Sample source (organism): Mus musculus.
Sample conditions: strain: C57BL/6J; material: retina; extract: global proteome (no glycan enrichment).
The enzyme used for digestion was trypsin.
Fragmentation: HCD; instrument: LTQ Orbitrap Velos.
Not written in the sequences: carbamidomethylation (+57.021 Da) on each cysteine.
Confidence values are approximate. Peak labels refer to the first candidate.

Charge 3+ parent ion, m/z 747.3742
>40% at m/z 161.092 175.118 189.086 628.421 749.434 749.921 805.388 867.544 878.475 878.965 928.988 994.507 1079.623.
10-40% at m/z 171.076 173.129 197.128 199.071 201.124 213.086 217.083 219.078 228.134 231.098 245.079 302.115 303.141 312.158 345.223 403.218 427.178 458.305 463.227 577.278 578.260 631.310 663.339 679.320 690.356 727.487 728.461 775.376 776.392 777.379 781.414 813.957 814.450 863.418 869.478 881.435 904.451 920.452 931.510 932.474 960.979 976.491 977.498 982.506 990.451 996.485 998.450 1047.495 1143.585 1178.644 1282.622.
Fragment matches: y1 +R = 175.118, y3 +IG = 345.223, y4 +I = 458.305, y6 +GL = 628.421, y7 +V = 727.487, y14++ = 781.414, y17++ +TEE = 960.979, b2 +TS = 189.086, y11-CH4SO = 1079.623, y17-CH4SO++ = 928.988, b2-H2O = 171.076, b3-H2O = 302.115, b18-NH3++ = 996.485, a2 = 161.092
Interpretation: TSMTEEYRVPDGM[+15.9949]VGLIIGR
How sure: 0.90
Not ruled out: nothing close
Modified residues: oxidation on M13; Molecular formula: C95H158N26O32S2; Calculated monoisotopic mass: 2239.0977 Da; Error: +1.4 ppm; Intensity explained: 31%; Bonds covered: 8 of 19; Source protein: Far upstream element-binding protein 2 (Khsrp, Q3U0V1); Observed mass: 2239.101 Da; Order not fixed by the main ion series: T1-S2, T4-E6, Y7-M13, G15-L16, I18-G19